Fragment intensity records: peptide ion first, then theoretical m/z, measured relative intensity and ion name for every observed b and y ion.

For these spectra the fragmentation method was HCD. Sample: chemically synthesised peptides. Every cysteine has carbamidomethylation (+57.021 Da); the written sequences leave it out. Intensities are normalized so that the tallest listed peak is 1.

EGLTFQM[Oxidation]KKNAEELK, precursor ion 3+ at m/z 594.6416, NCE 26
> 741.885/1.000 "y12^2+"
> 691.361/0.720 "y11^2+"
> 260.197/0.530 "y2"
> 617.827/0.290 "y10^2+"
> 187.071/0.240 "b2"
> 798.427/0.150 "y13^2+"
> 826.937/0.150 "y14^2+"
> 703.362/0.130 "y6"
> 553.797/0.120 "y9^2+"
> 761.864/0.110 "b13^2+"
> 300.155/0.090 "b3"
> 818.406/0.070 "b14^2+"
> 416.232/0.060 "y7^2+"
> 389.239/0.050 "y3"
> 401.203/0.040 "b4"
> 480.280/0.040 "y8^2+"
> 518.282/0.030 "y4"
> 697.343/0.030 "b12^2+"
> 831.457/0.030 "y7"
> 597.303/0.020 "b10^2+"
> 540.281/0.010 "b9^2+"
> 548.271/0.010 "b5"
> 632.821/0.010 "b11^2+"

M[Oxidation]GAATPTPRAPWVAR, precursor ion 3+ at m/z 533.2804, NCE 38
> 575.828/1.000 "y10^2+"
> 661.870/0.810 "y12^2+"
> 175.119/0.620 "y1"
> 205.064/0.520 "b2"
> 725.899/0.500 "y14^2+"
> 626.352/0.360 "y11^2+"
> 697.389/0.350 "y13^2+"
> 476.777/0.270 "y8^2+"
> 699.394/0.240 "y6"
> 276.101/0.230 "b3"
> 628.357/0.230 "y5"
> 527.301/0.100 "y9^2+"
> 246.156/0.070 "y2"
> 345.224/0.040 "y3"
> 531.304/0.030 "y4"
> 314.682/0.020 "y5^2+"
> 347.138/0.020 "b4"

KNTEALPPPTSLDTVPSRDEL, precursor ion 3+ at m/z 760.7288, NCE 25
> 716.357/1.000 "y6"
> 657.357/0.560 "b6"
> 812.415/0.190 "y15^2+"
> 1031.500/0.120 "y9"
> 916.473/0.110 "y8"
> 358.682/0.100 "y6^2+"
> 733.380/0.080 "b14^2+"
> 815.426/0.080 "y7"
> 782.914/0.070 "b15^2+"
> 754.409/0.060 "b7"
> 377.708/0.050 "b7^2+"
> 763.888/0.050 "y14^2+"
> 544.273/0.040 "b5"
> 426.235/0.030 "b8^2+"
> 625.343/0.030 "b12^2+"
> 682.856/0.030 "b13^2+"
> 715.362/0.030 "y13^2+"
> 1136.595/0.030 "b11"
> 474.761/0.020 "b9^2+"
> 525.285/0.020 "b10^2+"
> 619.305/0.020 "y5"
> 851.462/0.020 "b8"
> 1049.563/0.020 "b10"
> 1364.706/0.020 "b13"
> 1429.717/0.020 "y13"
> 132.102/0.010 "y1"
> 408.217/0.010 "y7^2+"

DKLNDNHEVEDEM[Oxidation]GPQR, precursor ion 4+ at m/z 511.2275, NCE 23
> 457.252/1.000 "y4"
> 719.808/0.790 "b12^2+"
> 655.286/0.680 "b11^2+"
> 400.230/0.370 "y3"
> 529.219/0.250 "b13^3+"
> 302.647/0.220 "y5^2+"
> 597.773/0.200 "b10^2+"
> 533.252/0.170 "b9^2+"
> 229.130/0.160 "y4^2+"
> 200.619/0.130 "y3^2+"
> 604.287/0.120 "y5"
> 175.119/0.090 "y1"
> 793.325/0.080 "b13^2+"
> 483.717/0.060 "b8^2+"
> 821.836/0.060 "b14^2+"
> 367.169/0.050 "y6^2+"
> 586.283/0.050 "b5"
> 548.227/0.040 "b14^3+"
> 244.129/0.030 "b2"
> 480.208/0.030 "b12^3+"
> 419.196/0.020 "b7^2+"

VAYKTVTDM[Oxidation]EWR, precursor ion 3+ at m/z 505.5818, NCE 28
> 708.335/1.000 "y11^2+"
> 672.816/0.850 "y10^2+"
> 1053.467/0.520 "y8"
> 591.285/0.410 "y9^2+"
> 171.113/0.380 "b2"
> 361.198/0.270 "y2"
> 853.351/0.270 "y6"
> 752.303/0.230 "y5"
> 637.276/0.210 "y4"
> 952.419/0.210 "y7"
> 490.241/0.180 "y3"
> 175.119/0.160 "y1"
> 563.319/0.110 "b5"
> 878.462/0.090 "b8"
> 427.179/0.060 "y6^2+"
> 662.387/0.050 "b6"
> 319.142/0.030 "y4^2+"
> 439.735/0.020 "b8^2+"

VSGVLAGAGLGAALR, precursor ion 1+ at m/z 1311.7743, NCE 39
> 175.119/1.000 "y1"
> 244.129/0.360 "b3"
> 343.198/0.300 "b4"
> 657.404/0.130 "y7"
> 487.299/0.110 "y5"
> 584.340/0.110 "b7"
> 712.399/0.110 "b9"
> 359.240/0.100 "y3"
> 430.277/0.100 "y4"
> 655.377/0.100 "b8"
> 785.463/0.100 "y9"
> 1125.674/0.100 "y13"
> 856.500/0.090 "y10"
> 288.203/0.080 "y2"
> 456.282/0.080 "b5"
> 600.383/0.080 "y6"
> 969.584/0.070 "y11"
> 187.108/0.060 "b2"
> 825.483/0.060 "b10"
> 728.441/0.050 "y8"

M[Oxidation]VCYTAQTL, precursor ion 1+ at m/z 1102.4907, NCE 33
> 407.142/1.000 "b3"
> 247.111/0.260 "b2"
> 570.205/0.080 "b4"
> 671.253/0.060 "b5"
> 742.290/0.040 "b6"
> 361.208/0.030 "y3"
> 132.102/0.020 "y1"
> 233.150/0.020 "y2"

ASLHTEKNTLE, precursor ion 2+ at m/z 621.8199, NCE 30
> 486.243/1.000 "y8^2+"
> 548.293/0.900 "b10^2+"
> 491.751/0.740 "b9^2+"
> 148.060/0.720 "y1"
> 261.145/0.530 "y2"
> 834.420/0.500 "y7"
> 409.219/0.480 "b4"
> 971.479/0.390 "y8"
> 639.310/0.230 "b6"
> 767.405/0.220 "b7"
> 881.448/0.220 "b8"
> 982.495/0.220 "b9"
> 510.267/0.210 "b5"
> 586.301/0.170 "y10^2+"
> 441.227/0.150 "b8^2+"
> 542.785/0.150 "y9^2+"
> 733.373/0.120 "y6"
> 159.076/0.100 "b2"
> 1095.579/0.080 "b10"
> 476.235/0.070 "y4"
> 362.192/0.060 "y3"

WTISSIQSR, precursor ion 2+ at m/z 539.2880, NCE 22
> 790.442/1.000 "y7"
> 677.358/0.735 "y6"
> 288.134/0.510 "b2"
> 891.489/0.265 "y8"
> 590.326/0.224 "y5"
> 390.210/0.163 "y3"
> 503.294/0.122 "y4"
> 262.151/0.082 "y2"
> 395.725/0.082 "y7^2+"
> 488.250/0.061 "b4"
> 401.218/0.041 "b3"

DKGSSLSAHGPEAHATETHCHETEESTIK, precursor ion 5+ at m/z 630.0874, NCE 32
> 147.113/1.000 "y1"
> 755.334/1.000 "y20^3+"
> 851.373/1.000 "y14^2+"
> 886.891/1.000 "y15^2+"
> 736.328/0.800 "y12^2+"
> 619.294/0.600 "b13^2+"
> 801.021/0.600 "y21^3+"
> 936.452/0.600 "y8"
> 244.129/0.400 "b2"
> 260.197/0.400 "y2"
> 537.259/0.400 "y9^2+"
> 583.775/0.400 "b12^2+"
> 617.274/0.400 "y10^2+"
> 660.962/0.400 "y17^3+"
> 807.409/0.400 "y7"
> 853.710/0.400 "y23^3+"
> 448.277/0.200 "y4"
> 458.885/0.200 "b14^3+"
> 687.823/0.200 "b14^2+"
> 1073.511/0.200 "y9"

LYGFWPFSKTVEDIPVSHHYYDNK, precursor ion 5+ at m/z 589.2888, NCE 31
> 630.294/1.000 "y10^2+"
> 261.156/0.430 "y2"
> 420.532/0.370 "y10^3+"
> 277.155/0.200 "b2"
> 334.176/0.200 "b3"
> 532.233/0.190 "y8^2+"
> 759.371/0.180 "y19^3+"
> 667.324/0.160 "b5"
> 147.113/0.150 "y1"
> 581.767/0.130 "y9^2+"
> 839.368/0.130 "y6"
> 702.309/0.110 "y5"
> 539.246/0.090 "y4"
> 481.245/0.080 "b4"
> 1063.459/0.080 "y8"
> 376.183/0.070 "y3"
> 686.836/0.070 "y11^2+"
> 420.188/0.060 "y6^2+"
> 1259.580/0.060 "y10"
> 488.717/0.040 "y7^2+"
> 677.997/0.040 "y17^3+"
> 976.427/0.040 "y7"
> 614.313/0.030 "b10^2+"
> 727.020/0.030 "y18^3+"
> 764.377/0.030 "b6"
> 785.882/0.030 "b13^2+"
> 808.871/0.030 "y13^2+"
> 821.397/0.030 "y20^3+"
> 858.405/0.030 "y14^2+"
> 908.929/0.030 "y15^2+"
> 1016.492/0.030 "y17^2+"
> 458.226/0.020 "y11^3+"
> 728.369/0.020 "b12^2+"
> 856.418/0.020 "b21^3+"
> 1570.758/0.020 "b13"
> 911.445/0.010 "b7"
> 940.485/0.010 "b16^2+"

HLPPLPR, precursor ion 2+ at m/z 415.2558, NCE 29
> 579.361/1.000 "y5"
> 251.150/0.440 "b2"
> 290.184/0.070 "y5^2+"
> 482.309/0.070 "y4"
> 692.445/0.050 "y6"
> 272.172/0.020 "y2"

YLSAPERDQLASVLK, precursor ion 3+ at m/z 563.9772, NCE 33
> 707.388/1.000 "y13^2+"
> 628.354/0.310 "y11^2+"
> 260.197/0.230 "y2"
> 147.113/0.190 "y1"
> 277.155/0.180 "b2"
> 763.930/0.140 "y14^2+"
> 663.872/0.110 "y12^2+"
> 446.297/0.060 "y4"
> 359.265/0.040 "y3"
> 517.334/0.040 "y5"
> 364.187/0.030 "b3"
> 515.306/0.030 "y9^2+"
> 435.224/0.020 "b4"
> 758.477/0.020 "y7"
> 579.828/0.010 "y10^2+"
> 873.504/0.010 "y8"
> 1255.700/0.010 "y11"

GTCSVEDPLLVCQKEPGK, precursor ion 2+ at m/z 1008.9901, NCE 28
> 1268.703/1.000 "y11"
> 301.187/0.910 "y3"
> 846.414/0.440 "y7"
> 749.277/0.400 "b7"
> 945.482/0.380 "y8"
> 1383.730/0.270 "y12"
> 1512.773/0.230 "y13"
> 929.956/0.150 "y16^2+"
> 1058.566/0.140 "y9"
> 1072.498/0.140 "b10"
> 430.230/0.130 "y4"
> 505.208/0.120 "b5"
> 959.414/0.120 "b9"
> 1716.793/0.120 "b15"
> 634.855/0.110 "y11^2+"
> 1171.566/0.110 "b11"
> 558.325/0.100 "y5"
> 634.250/0.100 "b6"
> 686.383/0.100 "y6"
> 849.940/0.090 "y15^2+"
> 319.107/0.080 "b3"
> 406.139/0.080 "b4"
> 204.134/0.060 "y2"
> 756.890/0.060 "y13^2+"
> 806.424/0.060 "y14^2+"
> 1611.841/0.030 "y14"
> 147.113/0.020 "y1"
> 692.369/0.020 "y12^2+"